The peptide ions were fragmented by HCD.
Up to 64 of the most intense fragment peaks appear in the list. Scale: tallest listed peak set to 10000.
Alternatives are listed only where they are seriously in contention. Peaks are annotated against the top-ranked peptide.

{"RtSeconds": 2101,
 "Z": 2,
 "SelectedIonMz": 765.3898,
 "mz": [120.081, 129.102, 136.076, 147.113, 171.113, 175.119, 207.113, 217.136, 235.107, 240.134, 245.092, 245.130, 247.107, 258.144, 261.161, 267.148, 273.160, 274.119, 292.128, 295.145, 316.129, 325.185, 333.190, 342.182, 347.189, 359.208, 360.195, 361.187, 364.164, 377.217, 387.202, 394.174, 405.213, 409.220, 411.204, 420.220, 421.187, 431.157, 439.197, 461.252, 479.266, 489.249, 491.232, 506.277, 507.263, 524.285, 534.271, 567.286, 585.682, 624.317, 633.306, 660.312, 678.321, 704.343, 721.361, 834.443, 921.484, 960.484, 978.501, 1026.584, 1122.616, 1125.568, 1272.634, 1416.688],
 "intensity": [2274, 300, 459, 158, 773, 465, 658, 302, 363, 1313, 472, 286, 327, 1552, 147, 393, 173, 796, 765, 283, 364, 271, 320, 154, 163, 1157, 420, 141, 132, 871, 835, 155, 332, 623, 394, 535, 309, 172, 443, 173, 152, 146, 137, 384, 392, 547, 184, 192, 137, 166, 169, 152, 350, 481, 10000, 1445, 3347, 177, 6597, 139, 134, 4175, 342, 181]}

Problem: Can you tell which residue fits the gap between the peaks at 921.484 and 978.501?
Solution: Measured gap 57.017 versus residue mass 57.021: a match to glycine (G).

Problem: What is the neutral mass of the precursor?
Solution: The value is 1528.765 Da, the product of (m/z − 1.00728) and 2.

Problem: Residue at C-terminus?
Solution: Arginine, written R.

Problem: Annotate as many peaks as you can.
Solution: 175.119 -> y1, 333.190 -> y3, 420.220 -> y4, 567.286 -> y5, 624.317 -> y6, 721.361 -> y7, 361.187 -> y7(2+), 834.443 -> y8, 921.484 -> y9, 978.501 -> y10, 1125.568 -> y11, 1272.634 -> y12, 1416.688 -> y14, 171.113 -> b2, 258.144 -> b3, 405.213 -> b4, 704.343 -> y7-NH3, 960.484 -> y10-H2O, 240.134 -> b3-H2O, 387.202 -> b4-H2O, 534.271 -> b5-H2O, 678.321 -> b7-H2O, 377.217 -> a4, 207.113 -> int. SF-CO, 235.107 -> int. SF, 267.148 -> int. FF-CO, 274.119 -> int. GSF-H2O, 292.128 -> int. GSF, 295.145 -> int. FF, 439.197 -> int. GSFF, 120.081 -> F immonium

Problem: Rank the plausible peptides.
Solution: LGSFFGSLPGFSSAR, probability 99%

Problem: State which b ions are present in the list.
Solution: b2, b3 and b4.